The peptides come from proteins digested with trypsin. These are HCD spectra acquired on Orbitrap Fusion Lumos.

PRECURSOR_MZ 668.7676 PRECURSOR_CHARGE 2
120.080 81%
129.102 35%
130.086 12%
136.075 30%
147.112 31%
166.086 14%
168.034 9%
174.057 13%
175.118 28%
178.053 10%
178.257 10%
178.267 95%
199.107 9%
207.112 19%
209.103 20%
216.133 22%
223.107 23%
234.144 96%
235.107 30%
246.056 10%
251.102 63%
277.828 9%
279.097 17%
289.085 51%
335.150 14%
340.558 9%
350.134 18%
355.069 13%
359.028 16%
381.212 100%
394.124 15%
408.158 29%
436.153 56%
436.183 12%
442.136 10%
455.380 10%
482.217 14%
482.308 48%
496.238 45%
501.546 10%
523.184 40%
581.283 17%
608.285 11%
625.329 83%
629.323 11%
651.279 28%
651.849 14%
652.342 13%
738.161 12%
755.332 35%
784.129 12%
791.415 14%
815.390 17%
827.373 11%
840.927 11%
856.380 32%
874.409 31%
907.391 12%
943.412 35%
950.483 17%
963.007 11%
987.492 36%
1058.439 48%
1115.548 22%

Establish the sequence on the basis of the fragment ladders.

Charge 2+ and m/z 668.7676 put the neutral mass of the precursor at 1335.521 Da.

y ladder, starting at 19.018 for water plus a proton, read from the C-terminus:
y1 175.118: +156.100 = R
y2 335.150: +160.032 = C(+57.02)
y3 482.217: +147.067 = F
y4 581.283: +99.066 = V
y? 755.332: +174.049 = a mass that would fit S + S
y? 856.380: +101.048 = T
y? 943.412: +87.032 = S
y? 1058.439: +115.027 = D
What remains between the final y ion and the whole peptide (MH+)? 278.09 = a mass that would fit D + Y, or F + M, or M + M(+15.99)

The b ions, taken from the N-terminus, build up from a proton (1.007):
b2 279.097: +278.090 = a mass that would fit D + Y, or F + M, or M + M(+15.99)
b3 394.124: +115.027 = D

Reading, N- to C-terminus: <278.090>DST<174.049>VFC(+57.02)R (unresolved stretches are given as masses).

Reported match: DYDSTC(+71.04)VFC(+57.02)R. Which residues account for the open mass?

278.090 Da is DY, whose residues add up to 278.090.
174.049 Da is C(+71.04), whose residues add up to 174.046.
Peptide mass: 1335.522 Da (calculated).

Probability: 0.90
Assignments:
| m/z | ion |
|---|---|
| 120.080 | F immonium |
| 136.075 | Y immonium |
| 175.118 | y1 |
| 251.102 | a2 |
| 279.097 | b2 |
| 335.150 | y2 |
| 394.124 | b3 |
| 482.217 | y3 |
| 581.283 | y4 |
| 755.332 | y5 |
| 856.380 | y6 |
| 943.412 | y7 |
| 1058.439 | y8 |